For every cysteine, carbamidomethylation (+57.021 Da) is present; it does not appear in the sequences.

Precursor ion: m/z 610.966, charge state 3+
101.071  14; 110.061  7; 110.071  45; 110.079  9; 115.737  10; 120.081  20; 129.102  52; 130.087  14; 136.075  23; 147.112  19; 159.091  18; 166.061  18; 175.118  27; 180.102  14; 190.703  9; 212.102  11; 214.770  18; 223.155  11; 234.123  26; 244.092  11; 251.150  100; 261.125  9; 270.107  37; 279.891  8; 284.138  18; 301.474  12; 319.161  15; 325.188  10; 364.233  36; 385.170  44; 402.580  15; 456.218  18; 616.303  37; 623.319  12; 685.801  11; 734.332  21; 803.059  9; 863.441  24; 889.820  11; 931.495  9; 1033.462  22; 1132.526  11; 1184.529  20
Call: LHIPWGDNSNQLHGDK [90%]
Modifications: none | Calculated mass: 1829.8809 Da | Matched intensity: 44% | Stretches of unproven order: L1-H2, G6-L12, G14-D15
Explained peaks: 147.112: y1 +K, 319.161: y3 +GD, 456.218: y4 +H, 1184.529: y11, 685.801: y12++ +W, 734.332: y13++ +P, 251.150: b2 +LH, 364.233: b3 +I, 129.102: y1-H2O, 130.087: y1-NH3, 223.155: a2, 101.071: imm. Q, 110.071: imm. H, 159.091: imm. W

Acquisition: The sample was obtained from Sus scrofa domesticus. Cleavage enzyme: trypsin. Instrument and fragmentation method: Q Exactive HF, HCD.